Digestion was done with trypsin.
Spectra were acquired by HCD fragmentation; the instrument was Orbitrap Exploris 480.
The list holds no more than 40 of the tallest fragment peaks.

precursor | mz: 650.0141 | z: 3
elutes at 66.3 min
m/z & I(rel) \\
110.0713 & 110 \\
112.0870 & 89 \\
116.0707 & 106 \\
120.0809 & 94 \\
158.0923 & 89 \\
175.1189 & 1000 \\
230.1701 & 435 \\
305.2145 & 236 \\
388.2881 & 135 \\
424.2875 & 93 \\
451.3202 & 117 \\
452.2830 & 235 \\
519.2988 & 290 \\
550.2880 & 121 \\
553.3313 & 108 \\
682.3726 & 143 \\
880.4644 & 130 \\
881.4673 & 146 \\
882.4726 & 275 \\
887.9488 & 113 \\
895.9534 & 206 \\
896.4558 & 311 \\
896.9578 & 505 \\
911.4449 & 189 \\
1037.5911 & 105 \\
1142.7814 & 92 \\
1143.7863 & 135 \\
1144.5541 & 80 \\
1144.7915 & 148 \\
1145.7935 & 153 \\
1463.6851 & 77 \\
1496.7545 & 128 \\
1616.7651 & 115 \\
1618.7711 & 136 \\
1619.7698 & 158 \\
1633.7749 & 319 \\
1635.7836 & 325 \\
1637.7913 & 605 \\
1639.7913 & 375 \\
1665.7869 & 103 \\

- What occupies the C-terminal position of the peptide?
  Arginine, R.

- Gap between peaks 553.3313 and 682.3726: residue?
  The distance between the peaks is 129.0413, which fits the residue mass of glutamate (E), 129.0426.

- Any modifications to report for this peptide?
  Yes. Modification list: a TMTpro tag on the N-terminus and a TMTpro tag on K8.

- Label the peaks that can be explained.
  175.1189 [y1], 1037.5911 [y6], 519.2988 [y6++], 1496.7545 [y10], 452.2830 [b1], 553.3313 [b2], 682.3726 [b3], 911.4449 [b5], 158.0923 [y1-NH3], 424.2875 [a1], 112.0870 [Imm-R-NH3], 120.0809 [Imm-F], 305.2145 [whole tag]

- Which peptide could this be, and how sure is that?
  (tmtpro)-FTENDSEK(tmtpro)VDR
Probability: 0.99

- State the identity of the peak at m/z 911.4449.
  m/z 911.4449 corresponds to b5, i.e. the first 5 residues (FTEND), charge 1+.